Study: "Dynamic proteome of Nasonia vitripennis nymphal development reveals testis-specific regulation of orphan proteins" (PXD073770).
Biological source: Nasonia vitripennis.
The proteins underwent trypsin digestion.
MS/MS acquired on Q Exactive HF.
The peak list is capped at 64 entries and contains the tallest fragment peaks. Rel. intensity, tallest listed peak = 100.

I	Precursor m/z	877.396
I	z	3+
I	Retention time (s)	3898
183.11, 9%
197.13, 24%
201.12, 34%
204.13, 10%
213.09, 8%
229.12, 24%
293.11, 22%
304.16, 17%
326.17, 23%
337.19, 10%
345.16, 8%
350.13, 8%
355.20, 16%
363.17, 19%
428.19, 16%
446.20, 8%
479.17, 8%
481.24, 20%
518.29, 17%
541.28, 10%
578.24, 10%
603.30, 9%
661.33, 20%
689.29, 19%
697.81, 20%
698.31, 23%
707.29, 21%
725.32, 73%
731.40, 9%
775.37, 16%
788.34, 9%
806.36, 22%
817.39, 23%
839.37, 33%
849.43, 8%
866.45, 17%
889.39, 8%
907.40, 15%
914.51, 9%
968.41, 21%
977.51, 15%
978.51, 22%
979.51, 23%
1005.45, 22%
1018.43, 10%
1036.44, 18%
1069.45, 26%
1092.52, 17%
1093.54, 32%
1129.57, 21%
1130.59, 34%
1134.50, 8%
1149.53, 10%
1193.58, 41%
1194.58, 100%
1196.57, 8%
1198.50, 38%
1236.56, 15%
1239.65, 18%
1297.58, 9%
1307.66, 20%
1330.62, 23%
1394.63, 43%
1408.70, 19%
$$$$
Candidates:
#1 EVYEGEVTELSPVETENPM(ox)GGYGK | firm, 98%
PTMs: oxidation on M19
Formula: C113H172N26O44S
Calculated mass: 2629.1741 Da
Backbone bonds with an ion: 16 of 23
Protein's organism: Nasonia vitripennis
Fragment annotation:
204.13 y2
481.24 y5
725.32 y7
363.17 y7^2
839.37 y8
968.41 y9
1069.45 y10
1198.50 y11
1297.58 y12
1394.63 y13
697.81 y13^2
229.12 b2
578.24 b5
707.29 b6
806.36 b7
907.40 b8
1036.44 b9
1149.53 b10
1236.56 b11
661.33 y7-64
775.37 y8-64
1134.50 y11-64
1330.62 y13-64
788.34 b7-18
889.39 b8-18
1018.43 b9-18
201.12 a2
197.13 int(PV)
293.11 int(YE)
326.17 int(PVE)
350.13 int(YEG)
479.17 int(YEGE)
698.31 y13^2+i